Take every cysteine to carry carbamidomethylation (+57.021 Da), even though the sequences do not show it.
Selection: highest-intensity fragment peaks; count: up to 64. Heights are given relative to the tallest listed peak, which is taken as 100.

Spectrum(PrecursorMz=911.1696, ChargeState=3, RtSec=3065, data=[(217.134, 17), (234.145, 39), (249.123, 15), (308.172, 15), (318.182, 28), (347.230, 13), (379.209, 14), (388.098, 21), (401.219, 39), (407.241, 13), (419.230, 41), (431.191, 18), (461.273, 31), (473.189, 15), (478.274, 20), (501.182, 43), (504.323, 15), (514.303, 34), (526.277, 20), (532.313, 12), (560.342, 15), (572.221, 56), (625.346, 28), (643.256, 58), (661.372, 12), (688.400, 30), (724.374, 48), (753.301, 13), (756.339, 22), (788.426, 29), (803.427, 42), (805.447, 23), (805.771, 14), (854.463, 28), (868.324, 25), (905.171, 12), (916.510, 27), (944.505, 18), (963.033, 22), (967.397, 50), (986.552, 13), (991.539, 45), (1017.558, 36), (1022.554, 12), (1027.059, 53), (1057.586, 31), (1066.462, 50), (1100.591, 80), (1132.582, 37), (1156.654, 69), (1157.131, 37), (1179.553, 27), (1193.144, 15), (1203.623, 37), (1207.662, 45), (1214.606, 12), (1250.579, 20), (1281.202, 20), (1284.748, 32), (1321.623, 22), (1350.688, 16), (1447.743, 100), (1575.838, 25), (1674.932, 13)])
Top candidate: GLFTLFAGHLVKPFADTLN(deam)QVNISK, 98%
Modified residues: deamidation on N19; Calculated monoisotopic mass: 2730.4745 Da; From protein: HEAT repeat-containing protein 1 (HEATR1, Q9H583); Position in protein: 1949-1973; Protein's organism: Homo sapiens; Order not shown by the fragments: G1-L2, S24-K25
Explained peaks: [(234.145, "y2"), (347.230, "y3"), (461.273, "y4"), (560.342, "y5"), (688.400, "y6"), (803.427, "y7"), (916.510, "y8"), (1017.558, "y9"), (1132.582, "y10"), (1203.623, "y11"), (1350.688, "y12"), (1447.743, "y13"), (724.374, "y13(2+)"), (1575.838, "y14"), (788.426, "y14(2+)"), (963.033, "y17(2+)"), (991.539, "y18(2+)"), (1027.059, "y19(2+)"), (1100.591, "y20(2+)"), (1157.131, "y21(2+)"), (1207.662, "y22(2+)"), (805.447, "y22(3+)"), (1281.202, "y23(2+)"), (854.463, "y23(3+)"), (318.182, "b3"), (419.230, "b4"), (532.313, "b5"), (944.505, "b9"), (1057.586, "b10"), (1156.654, "b11"), (1284.748, "b12"), (1022.554, "b19(2+)"), (1193.144, "b22(2+)"), (401.219, "b4-18"), (514.303, "b5-18"), (661.372, "b6-18"), (504.323, "a5"), (905.171, "parent-18(3+)"), (249.123, "internal FT"), (308.172, "internal GHL"), (379.209, "internal AGHL"), (407.241, "internal GHLV"), (431.191, "internal PFAD")]

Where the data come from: Origin (species): Homo sapiens. Conditions of this sample: run type: fraction series; material: cell lysate tryptic digest; method: 2D SCX-RP UHPLC-MS/MS, short gradients; fraction: SCX 500 mM salt step. Proteolysis: trypsin. Fragmentation by HCD.